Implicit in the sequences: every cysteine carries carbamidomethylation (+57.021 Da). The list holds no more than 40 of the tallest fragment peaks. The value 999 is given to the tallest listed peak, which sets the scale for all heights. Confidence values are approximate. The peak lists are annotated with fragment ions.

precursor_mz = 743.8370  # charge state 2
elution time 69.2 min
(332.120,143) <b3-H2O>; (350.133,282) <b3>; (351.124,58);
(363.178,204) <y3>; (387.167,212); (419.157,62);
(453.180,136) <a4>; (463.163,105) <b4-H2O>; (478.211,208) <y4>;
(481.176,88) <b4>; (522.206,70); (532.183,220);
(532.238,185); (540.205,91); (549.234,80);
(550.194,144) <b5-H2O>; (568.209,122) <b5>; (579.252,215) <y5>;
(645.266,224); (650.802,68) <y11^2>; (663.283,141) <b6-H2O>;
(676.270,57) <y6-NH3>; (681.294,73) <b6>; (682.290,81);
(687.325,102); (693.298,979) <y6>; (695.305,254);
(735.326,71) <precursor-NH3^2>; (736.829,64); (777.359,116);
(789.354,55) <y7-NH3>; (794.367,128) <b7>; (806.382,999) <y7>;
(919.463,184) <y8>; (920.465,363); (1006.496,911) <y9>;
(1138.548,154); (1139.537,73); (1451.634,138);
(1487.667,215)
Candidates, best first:
- EGYMSLLNTDMGR: 0.99
Bonds covered: 9 of 12
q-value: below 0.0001
From protein: Xylose isomerase (xylA, A0A1J7CRB4)
Position in protein: 197-209
Taxon: Flavobacterium johnsoniae
Observed mass: 1485.659 Da

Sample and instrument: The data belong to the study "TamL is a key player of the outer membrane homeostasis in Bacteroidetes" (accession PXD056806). The specimen is from Flavobacterium johnsoniae. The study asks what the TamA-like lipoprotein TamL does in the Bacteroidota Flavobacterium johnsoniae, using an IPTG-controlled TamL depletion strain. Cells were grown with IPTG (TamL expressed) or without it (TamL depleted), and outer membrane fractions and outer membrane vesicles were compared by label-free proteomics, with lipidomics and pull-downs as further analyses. The sample: medium: CYE medium. Digestion: trypsin. Instrument: timsTOF Pro.